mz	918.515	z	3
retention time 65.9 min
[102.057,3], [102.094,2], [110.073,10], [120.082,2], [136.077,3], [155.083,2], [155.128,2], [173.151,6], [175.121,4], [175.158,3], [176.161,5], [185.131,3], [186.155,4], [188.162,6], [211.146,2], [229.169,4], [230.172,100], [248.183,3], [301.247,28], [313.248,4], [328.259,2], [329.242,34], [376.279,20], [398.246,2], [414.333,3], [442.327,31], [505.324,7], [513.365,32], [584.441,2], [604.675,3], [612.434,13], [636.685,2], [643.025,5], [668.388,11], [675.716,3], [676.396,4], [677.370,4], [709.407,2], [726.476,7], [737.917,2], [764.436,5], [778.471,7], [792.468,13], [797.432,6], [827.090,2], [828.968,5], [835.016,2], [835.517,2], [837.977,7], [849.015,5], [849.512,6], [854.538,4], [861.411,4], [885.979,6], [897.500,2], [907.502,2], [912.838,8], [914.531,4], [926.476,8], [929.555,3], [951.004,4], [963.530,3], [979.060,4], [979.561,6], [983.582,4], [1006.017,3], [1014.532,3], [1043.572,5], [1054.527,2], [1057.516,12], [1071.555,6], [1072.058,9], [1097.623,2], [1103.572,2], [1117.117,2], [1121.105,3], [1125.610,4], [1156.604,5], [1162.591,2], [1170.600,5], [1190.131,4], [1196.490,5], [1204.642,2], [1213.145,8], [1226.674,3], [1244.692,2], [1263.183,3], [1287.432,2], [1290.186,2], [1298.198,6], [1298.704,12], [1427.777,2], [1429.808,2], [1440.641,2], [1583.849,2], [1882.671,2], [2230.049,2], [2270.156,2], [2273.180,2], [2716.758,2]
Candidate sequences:
#1 (+229.16)-VLAVNQENEK(+229.16)LMEEYEK(+229.16) (0.99)
PTMs: a TMT 6/10/11-plex tag on the N-terminus, a TMT 6/10/11-plex tag on K10 and a TMT 6/10/11-plex tag on K17
Intensity explained: 69%
Bond coverage: 16 of 16
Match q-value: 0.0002
Measured neutral mass: 2752.523 Da
Order not fixed by the main ion series: none
Ion assignments: y1 376.279 | y2 505.324 | y3 668.388 | y4 797.432 | y5 926.476 | y6 1057.516 | y7 1170.600 | y8²⁺ 764.436 | y10²⁺ 885.979 | y12²⁺ 1014.532 | y13²⁺ 1071.555 | y15²⁺ 1156.604 | y16²⁺ 1213.145 | b1 329.242 | b2 442.327 | b3 513.365 | b4 612.434 | b5 726.476 | b6 854.538 | b7 983.582 | b8 1097.623 | b9 1226.674 | b10²⁺ 792.468 | b11²⁺ 849.015 | b12²⁺ 914.531 | b13²⁺ 979.060 | b14²⁺ 1043.572 | y12-NH3²⁺ 1006.017 | y16-NH3²⁺ 1204.642 | a1 301.247 | a2 414.333 | a4 584.441 | precursor-NH3³⁺ 912.838 | LA internal 185.131 | LAVN internal 398.246 | imm(E) 102.057 | imm(Y) 136.077 | intact tag 230.172 | b11²⁺ 13C 849.512 | b13²⁺ 13C 979.561 | y13²⁺ 13C 1072.058

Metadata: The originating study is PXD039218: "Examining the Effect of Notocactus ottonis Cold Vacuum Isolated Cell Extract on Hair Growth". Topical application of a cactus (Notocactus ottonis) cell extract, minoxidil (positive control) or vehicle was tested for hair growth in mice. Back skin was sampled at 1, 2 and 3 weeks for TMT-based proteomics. The protease here was trypsin. For these measurements the instrument was Q Exactive and fragmentation was done by HCD.